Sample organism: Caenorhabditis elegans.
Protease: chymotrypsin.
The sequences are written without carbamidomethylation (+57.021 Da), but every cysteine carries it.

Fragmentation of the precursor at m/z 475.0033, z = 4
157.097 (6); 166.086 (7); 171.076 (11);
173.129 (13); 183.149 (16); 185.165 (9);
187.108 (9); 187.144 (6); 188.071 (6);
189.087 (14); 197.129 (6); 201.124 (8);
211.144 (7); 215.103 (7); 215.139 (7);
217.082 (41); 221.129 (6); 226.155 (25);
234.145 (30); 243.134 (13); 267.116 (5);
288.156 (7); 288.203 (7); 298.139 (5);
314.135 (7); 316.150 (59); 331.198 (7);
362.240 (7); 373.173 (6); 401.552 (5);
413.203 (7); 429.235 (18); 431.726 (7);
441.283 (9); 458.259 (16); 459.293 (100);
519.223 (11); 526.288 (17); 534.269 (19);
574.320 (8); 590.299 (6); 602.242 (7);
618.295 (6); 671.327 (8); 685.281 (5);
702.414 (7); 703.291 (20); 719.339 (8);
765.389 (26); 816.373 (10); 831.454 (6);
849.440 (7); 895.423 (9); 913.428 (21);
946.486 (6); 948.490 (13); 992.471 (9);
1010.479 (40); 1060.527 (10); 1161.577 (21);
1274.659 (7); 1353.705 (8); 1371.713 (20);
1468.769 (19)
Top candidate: TDVLPPLTNDEKDPKSK (confidence 99%)
Theoretical neutral mass: 1895.9840 Da
Intensity explained: 58%
Bond coverage: 14 of 16
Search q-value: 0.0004
Neutral mass: 1895.984 Da
Cleavage: one end was not made by the enzyme
Fragment matches:
y2 +SK 234.15
y3 +K 362.24
y4 +P 459.29
y5 +D 574.32
y6 +K 702.41
y7 +E 831.45
y8 +D 946.49
y9 +N 1060.53
y10 +T 1161.58
y11 +L 1274.66
y12 +P 1371.71
y13 +P 1468.77
b2 +TD 217.08
b3 +V 316.15
b4 +L 429.24
b5 +P 526.29
y4-H2O 441.28
y12-H2O 1353.71
b3-H2O 298.14
a2 189.09
a3 288.16
internal LP-CO 183.15
internal DV-CO 187.11
internal LT-CO 187.14
internal LT-H2O 197.13
internal LP 211.14
internal DV 215.10
internal LT 215.14
internal PK 226.16
internal DEK 373.17